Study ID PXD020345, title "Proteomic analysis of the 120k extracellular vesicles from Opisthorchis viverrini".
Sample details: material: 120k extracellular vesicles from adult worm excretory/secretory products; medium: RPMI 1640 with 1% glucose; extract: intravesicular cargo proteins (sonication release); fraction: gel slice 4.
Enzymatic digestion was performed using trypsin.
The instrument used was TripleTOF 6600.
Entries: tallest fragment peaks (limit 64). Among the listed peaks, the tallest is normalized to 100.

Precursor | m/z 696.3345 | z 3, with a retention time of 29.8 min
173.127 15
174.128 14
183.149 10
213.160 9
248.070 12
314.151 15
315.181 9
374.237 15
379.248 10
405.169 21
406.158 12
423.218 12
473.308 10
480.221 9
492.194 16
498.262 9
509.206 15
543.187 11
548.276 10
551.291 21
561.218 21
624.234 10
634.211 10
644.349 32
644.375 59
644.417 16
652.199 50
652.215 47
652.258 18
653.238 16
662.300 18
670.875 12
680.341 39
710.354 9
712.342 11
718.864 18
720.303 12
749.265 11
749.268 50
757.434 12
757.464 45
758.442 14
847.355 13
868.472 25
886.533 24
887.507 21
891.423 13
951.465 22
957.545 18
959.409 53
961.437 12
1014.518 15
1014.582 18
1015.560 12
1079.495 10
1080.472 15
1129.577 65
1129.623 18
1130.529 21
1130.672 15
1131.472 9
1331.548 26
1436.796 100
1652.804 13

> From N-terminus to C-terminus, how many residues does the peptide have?
It contains 20 residues.

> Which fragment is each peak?
* 374.237 = y4
* 473.308 = y5 +V
* 644.375 = y7 +GN
* 757.464 = y8 +I
* 886.533 = y9 +E
* 957.545 = y10 +A
* 1014.582 = y11 +G
* 248.070 = b2 +C(+57.02)S
* 492.194 = b4 +PF
* 652.215 = b5 +C(+57.02)
* 749.268 = b6 +P
* 959.409 = b8 +PL
* 868.472 = y9-H2O
* 634.211 = b5-H2O
* 624.234 = a5
* 712.342 = int PFC(+57.02)PPL

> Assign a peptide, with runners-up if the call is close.
#1 C(+57.02)SPFC(+57.02)PPLNGAEIGNVAGVK: 0.99